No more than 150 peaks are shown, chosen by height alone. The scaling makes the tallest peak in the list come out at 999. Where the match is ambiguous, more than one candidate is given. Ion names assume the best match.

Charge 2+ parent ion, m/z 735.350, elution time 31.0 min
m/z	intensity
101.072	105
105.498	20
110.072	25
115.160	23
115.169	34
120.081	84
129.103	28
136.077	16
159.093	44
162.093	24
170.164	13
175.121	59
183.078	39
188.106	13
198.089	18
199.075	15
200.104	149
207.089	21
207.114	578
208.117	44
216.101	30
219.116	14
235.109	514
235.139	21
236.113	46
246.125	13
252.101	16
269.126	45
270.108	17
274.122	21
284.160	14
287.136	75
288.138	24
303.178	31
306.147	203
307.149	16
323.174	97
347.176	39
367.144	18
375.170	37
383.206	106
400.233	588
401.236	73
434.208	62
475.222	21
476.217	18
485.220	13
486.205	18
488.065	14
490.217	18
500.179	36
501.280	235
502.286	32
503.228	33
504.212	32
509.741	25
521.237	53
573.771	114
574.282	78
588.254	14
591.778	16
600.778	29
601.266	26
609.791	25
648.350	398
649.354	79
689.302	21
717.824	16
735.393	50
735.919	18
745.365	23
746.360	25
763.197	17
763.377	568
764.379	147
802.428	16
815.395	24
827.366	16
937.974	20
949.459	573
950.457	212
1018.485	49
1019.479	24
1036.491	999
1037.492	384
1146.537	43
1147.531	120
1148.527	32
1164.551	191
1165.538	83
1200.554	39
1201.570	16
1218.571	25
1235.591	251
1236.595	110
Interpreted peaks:
y1+	175.121
y3+	303.178
y4+	400.233
y5+	501.280
y6+	648.350
y7+	763.377
y8+	949.459
y9+	1036.491
y10+	1164.551
y11+	1235.591
b2+	235.109
b3+	306.147
b4+	434.208
b5+	521.237
y4-NH3+	383.206
y7-H2O+	745.365
y9-H2O+	1018.485
y9-H2O++	509.741
y10-H2O+	1146.537
y10-NH3+	1147.531
y10-H2O++	573.771
y11-NH3+	1218.571
b5-H2O+	503.228
b5-NH3+	504.212
b6-H2O+	689.302
a2+	207.114
internal QS-CO	188.106
internal QS-H2O	198.089
internal AQ	200.104
internal QS	216.101
internal FA	219.116
internal SW-CO	246.125
internal AQS-H2O	269.126
internal SW	274.122
internal AQS	287.136
internal FAQ	347.176
Imm-Q	101.072
Imm-F	120.081
Imm-W	159.093
a2+ isotope	208.117
b2+ isotope	236.113
internal AQS isotope	288.138
b3+ isotope	307.149
y4+ isotope	401.236
y5+ isotope	502.286
y6+ isotope	649.354
y7+ isotope	764.379
y8+ isotope	950.457
y9-H2O+ isotope	1019.479
y9+ isotope	1037.492
y10-NH3+ isotope	1148.527
y11+ isotope	1236.595
Candidate sequences:
  SFAQSWDFTPGAR 99%
PTMs: none; Chemical formula: C67H92N18O20; Calculated mass: 1468.6735 Da; Matched intensity: 87%; Precursor neutral mass: 1468.685 Da

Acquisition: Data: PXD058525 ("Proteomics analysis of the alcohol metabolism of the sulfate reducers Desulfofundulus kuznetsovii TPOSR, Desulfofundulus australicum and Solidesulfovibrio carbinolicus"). Recorded for this sample: material: cells; genotype: wild type; treatment: electron donor: ethanol; dose: 20 mM; medium: sulfate basal medium with cobalt and vitamin B12; time: mid-exponential phase. The proteins underwent trypsin digestion. Peptides were fragmented with HCD and the spectra were recorded on Orbitrap Exploris 480.